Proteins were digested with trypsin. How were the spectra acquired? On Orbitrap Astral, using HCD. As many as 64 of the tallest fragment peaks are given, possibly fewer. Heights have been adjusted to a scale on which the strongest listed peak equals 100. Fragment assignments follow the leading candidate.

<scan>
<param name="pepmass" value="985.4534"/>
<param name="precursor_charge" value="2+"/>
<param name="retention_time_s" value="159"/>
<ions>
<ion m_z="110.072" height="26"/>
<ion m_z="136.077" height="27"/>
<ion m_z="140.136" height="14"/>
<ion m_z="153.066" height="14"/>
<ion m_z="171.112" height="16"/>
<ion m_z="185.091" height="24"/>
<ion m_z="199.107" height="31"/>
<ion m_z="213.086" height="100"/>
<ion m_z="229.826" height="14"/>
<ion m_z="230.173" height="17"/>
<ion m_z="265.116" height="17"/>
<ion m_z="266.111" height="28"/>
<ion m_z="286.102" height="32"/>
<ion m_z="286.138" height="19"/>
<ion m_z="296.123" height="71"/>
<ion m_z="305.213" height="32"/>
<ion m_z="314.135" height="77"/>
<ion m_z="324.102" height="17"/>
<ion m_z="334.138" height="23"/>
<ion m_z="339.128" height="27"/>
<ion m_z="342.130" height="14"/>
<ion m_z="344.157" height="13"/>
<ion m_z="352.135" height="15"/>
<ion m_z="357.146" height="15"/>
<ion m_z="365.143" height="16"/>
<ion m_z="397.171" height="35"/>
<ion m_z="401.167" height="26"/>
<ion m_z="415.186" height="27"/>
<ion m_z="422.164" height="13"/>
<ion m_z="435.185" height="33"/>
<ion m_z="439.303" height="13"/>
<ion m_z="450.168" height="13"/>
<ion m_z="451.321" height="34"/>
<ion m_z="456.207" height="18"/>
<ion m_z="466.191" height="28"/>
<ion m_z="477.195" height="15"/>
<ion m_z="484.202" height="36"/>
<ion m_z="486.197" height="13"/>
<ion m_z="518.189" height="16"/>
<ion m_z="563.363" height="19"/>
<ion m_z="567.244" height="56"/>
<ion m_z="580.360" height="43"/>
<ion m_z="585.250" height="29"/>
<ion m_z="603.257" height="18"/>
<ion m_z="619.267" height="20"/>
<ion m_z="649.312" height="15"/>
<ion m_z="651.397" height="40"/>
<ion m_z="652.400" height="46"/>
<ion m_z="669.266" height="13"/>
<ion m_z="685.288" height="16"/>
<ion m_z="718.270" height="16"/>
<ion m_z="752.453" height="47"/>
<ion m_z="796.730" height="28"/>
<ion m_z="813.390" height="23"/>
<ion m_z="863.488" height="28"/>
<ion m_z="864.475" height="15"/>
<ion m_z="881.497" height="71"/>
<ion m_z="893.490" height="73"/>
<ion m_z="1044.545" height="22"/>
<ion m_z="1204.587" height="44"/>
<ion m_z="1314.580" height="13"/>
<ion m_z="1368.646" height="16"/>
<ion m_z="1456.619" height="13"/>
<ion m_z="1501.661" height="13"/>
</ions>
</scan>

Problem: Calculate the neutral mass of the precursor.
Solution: From (m/z − 1.00728) × 2 we get 1968.892 Da.

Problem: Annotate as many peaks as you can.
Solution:
y1+ 451.32
y2+ 580.36
y3+ 651.40
y4+ 752.45
y5+ 881.50
y6+ 1044.55
y7+ 1204.59
b2+ 199.11
b3+ 314.14
b4+ 415.19
b6+ 603.26
y5-H2O+ 863.49
y5-NH3+ 864.48
b3-H2O+ 296.12
b4-H2O+ 397.17
b5-H2O+ 484.20
b6-H2O+ 585.25
a2+ 171.11
a3+ 286.14
internal PD-CO 185.09
internal PD 213.09
internal TY 265.12
internal YC[Carbamidomethyl] 324.10
internal PDTS 401.17
immonium Y 136.08
intact tag 305.21

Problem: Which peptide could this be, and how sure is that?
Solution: {"TPDTSTYC[Carbamidomethyl]YETAEK[TMTpro]": "very strong, 99%"}

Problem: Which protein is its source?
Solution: Microtubule-associated protein 1B (MAP1B, P46821), residues 2034 to 2047.

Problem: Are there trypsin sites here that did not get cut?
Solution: No site was missed.